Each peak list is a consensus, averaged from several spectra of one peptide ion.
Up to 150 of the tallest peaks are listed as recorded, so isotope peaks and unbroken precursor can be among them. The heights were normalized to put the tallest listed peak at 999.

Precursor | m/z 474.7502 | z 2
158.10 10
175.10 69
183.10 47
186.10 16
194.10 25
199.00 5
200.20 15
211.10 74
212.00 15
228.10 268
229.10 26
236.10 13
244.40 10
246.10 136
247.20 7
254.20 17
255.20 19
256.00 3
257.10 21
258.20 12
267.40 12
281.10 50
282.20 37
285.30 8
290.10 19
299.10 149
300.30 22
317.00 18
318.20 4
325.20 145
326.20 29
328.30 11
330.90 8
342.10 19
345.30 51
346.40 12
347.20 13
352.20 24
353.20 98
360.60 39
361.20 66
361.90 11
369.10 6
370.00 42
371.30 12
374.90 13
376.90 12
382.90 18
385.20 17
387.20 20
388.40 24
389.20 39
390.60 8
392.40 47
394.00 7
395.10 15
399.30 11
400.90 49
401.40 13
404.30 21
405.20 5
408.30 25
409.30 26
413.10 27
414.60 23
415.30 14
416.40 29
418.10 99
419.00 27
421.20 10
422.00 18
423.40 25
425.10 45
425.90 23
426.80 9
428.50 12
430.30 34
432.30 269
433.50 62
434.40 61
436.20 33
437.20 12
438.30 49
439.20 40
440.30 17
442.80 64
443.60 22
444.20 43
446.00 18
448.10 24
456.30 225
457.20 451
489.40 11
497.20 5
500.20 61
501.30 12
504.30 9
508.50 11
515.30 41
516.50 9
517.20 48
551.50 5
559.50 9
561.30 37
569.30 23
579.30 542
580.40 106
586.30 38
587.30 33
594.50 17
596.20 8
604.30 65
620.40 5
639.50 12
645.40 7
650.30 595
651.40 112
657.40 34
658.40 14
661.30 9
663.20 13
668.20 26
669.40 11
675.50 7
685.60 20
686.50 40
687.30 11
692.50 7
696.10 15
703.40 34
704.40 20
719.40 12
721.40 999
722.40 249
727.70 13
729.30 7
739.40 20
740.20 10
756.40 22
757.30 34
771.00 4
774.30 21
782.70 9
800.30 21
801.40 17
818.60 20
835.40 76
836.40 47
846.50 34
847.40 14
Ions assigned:
y1 +R 175.10
y2 +A 246.10
y3 +V 345.30
y4 +S 432.30
y5 +M(+15.99) 579.30
y6 +A 650.30
y7 +A 721.40
y8 +N 835.40
y8 2+ 418.10
b2 +LN 228.10
b3 +A 299.10
b5 +AM(+15.99) 517.20
b6 +S 604.30
b8 +VA 774.30
y5-H2O 561.30
b2-NH3 211.10
b4-NH3 353.20
b5-NH3 500.20
b6-H2O 586.30
b8-H2O 756.40
b8-NH3 757.30
b5-NH3 isotope 501.30
y5 isotope 580.40
y6 isotope 651.40
y7 isotope 722.40
y8 isotope 836.40
Interpretation: LNAAM(+15.99)SVAR [99%]
Modifications: oxidation on M5
Molecular formula: C38H69N13O13S
Theoretical neutral mass: 947.4859 Da
Explained intensity: 56%
Cleavages seen: 8 of 8
Protein: S-adenosylmethionine synthase (sam1, O60198)
Protein positions: 147-155
Stretches of unproven order: none

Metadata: The sample derives from Schizosaccharomyces pombe. Fragmentation | CID. MS2 resolution: low (0.5 m/z tolerance).